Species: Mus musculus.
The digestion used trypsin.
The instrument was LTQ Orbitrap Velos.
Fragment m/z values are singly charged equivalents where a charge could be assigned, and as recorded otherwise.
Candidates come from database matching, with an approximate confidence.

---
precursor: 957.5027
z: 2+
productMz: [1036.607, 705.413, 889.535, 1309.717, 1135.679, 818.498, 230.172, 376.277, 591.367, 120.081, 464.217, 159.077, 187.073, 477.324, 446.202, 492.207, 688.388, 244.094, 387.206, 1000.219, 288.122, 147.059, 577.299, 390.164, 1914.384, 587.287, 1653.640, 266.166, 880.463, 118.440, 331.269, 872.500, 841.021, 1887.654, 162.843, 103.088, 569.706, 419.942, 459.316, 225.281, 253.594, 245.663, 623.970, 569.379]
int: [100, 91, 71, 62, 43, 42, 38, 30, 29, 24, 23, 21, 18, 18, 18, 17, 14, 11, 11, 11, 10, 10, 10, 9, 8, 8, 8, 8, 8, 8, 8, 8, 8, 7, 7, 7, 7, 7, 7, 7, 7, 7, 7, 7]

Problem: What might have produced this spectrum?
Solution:
1. TGEGFLC[Propionamide]VFAINNTK[TMT6plex] (0.99)

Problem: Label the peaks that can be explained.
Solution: 376.277 = y1 +K[TMT6plex]; 477.324 = y2 +T; 591.367 = y3 +N; 705.413 = y4 +N; 818.498 = y5 +I; 889.535 = y6 +A; 1036.607 = y7 +F; 1135.679 = y8 +V; 1309.717 = y9 +C[Propionamide]; 159.077 = b2 +TG; 288.122 = b3 +E; 492.207 = b5 +GF; 459.316 = y2-H2O; 688.388 = y4-NH3; 872.500 = y6-NH3; 587.287 = b6-H2O; 464.217 = a5; 187.073 = int(GE); 244.094 = int(GEG); 387.206 = int(LC[Propionamide]V); 120.081 = immonium F; 230.172 = intact tag

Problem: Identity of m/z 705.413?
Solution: The peak at m/z 705.413 comes from y4, that is, the last 4 residues (NNTK), charge 1+.